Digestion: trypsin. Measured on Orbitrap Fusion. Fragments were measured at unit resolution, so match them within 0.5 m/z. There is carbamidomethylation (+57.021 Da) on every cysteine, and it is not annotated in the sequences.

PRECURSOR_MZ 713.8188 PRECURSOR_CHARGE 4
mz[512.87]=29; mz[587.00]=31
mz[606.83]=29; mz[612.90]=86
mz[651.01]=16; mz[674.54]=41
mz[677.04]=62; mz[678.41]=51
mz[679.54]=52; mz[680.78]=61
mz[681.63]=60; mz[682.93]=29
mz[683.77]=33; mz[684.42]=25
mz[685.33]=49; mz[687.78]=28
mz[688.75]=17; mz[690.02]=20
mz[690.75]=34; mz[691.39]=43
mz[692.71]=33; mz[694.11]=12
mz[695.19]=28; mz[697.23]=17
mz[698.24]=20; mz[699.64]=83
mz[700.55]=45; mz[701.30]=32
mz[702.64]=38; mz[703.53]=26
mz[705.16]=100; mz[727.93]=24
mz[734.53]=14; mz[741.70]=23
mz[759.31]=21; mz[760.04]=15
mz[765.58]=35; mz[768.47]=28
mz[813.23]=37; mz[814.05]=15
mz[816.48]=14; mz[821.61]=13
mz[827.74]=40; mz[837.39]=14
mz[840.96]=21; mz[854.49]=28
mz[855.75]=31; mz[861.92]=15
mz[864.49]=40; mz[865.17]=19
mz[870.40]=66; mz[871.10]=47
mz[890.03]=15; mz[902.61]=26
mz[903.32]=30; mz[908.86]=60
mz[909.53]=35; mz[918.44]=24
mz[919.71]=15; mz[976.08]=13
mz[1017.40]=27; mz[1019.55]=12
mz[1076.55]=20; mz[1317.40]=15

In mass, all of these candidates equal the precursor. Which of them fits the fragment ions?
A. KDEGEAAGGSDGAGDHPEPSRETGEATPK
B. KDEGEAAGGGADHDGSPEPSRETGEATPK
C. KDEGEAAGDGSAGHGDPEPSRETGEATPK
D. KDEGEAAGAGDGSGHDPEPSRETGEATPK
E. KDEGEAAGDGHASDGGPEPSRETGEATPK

A
For the b and y ions, the match counts are 27 for A, 19 for B, 20 for C, 17 for D and 18 for E.

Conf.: very high
Fragment annotation:
| m/z | ion |
|---|---|
| 612.90 | y18³⁺ |
| 870.40 | y27³⁺ or b27³⁺ |
| 908.86 | y28³⁺ |
| 674.54 | b21³⁺ |
| 827.74 | y26³⁺ |
| 813.23 | b25³⁺ |
| 765.58 | y24³⁺ |
| 587.00 | y11²⁺ |
| 512.87 | y14³⁺ |
| 854.49 | y16²⁺ |
| 768.47 | y14²⁺ |
| 1017.40 | b11 |
| 918.44 | y18²⁺ |
| 727.93 | b16²⁺ |
| 840.96 | b18²⁺ |
| 1076.55 | y22²⁺ |
| 1317.40 | b15 |
| 890.03 | y17²⁺ |
| 976.08 | y19²⁺ |
| 1019.55 | y20²⁺ |